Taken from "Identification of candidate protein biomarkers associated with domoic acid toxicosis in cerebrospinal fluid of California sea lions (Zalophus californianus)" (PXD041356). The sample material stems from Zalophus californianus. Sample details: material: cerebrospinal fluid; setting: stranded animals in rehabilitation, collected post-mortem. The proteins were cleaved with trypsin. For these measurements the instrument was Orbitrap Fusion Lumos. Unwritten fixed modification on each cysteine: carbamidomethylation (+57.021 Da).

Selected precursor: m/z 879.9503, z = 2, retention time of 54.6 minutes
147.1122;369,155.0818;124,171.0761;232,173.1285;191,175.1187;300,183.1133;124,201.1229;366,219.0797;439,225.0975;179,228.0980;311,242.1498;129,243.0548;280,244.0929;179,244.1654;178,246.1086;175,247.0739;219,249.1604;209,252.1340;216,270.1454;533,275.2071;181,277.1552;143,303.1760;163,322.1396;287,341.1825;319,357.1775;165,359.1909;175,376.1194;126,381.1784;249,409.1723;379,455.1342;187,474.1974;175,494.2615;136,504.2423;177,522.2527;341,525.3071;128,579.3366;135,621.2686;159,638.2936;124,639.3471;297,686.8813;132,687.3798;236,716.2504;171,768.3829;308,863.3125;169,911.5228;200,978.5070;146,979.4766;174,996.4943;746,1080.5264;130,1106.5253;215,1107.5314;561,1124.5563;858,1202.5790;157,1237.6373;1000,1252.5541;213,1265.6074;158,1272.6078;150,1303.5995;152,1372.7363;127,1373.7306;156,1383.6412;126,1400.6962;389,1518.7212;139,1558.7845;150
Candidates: {"ISSAYLQDIENSYKK": 0.99}
Modified residues: none | Monoisotopic mass: 1757.8836 Da | Mass error: +1.4 ppm | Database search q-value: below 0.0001 | Species: Zalophus californianus | Measured neutral mass: 1757.886 Da | Order taken from the database: I1-S2, S3-A4, D8-I9, S12-Y13
What each peak is:
* 1237.6373 = y10
* 1124.5563 = y9
* 996.4943 = y8
* 1107.5314 = y9-17
* 270.1454 = b3-18
* 1400.6962 = y11
* 409.1723 = int SSAY
* 147.1122 = y1
* 201.1229 = b2
* 522.2527 = b5
* 341.1825 = b4-18
* 228.0980 = int SSA-18
* 768.3829 = y6
* 639.3471 = y5
* 322.1396 = int SAY
* 249.1604 = int YL-28
* 173.1285 = a2
* 275.2071 = y2
* 244.0929 = int QD
* 504.2423 = b5-18
* 359.1909 = b4
* 246.1086 = int SSA
* 979.4766 = y8-17
* 357.1775 = int LQD
* 1303.5995 = b12-18
* 1558.7845 = y13
* 277.1552 = int YL
* 494.2615 = a5
* 242.1498 = int LQ
* 525.3071 = y4
* 183.1133 = b2-18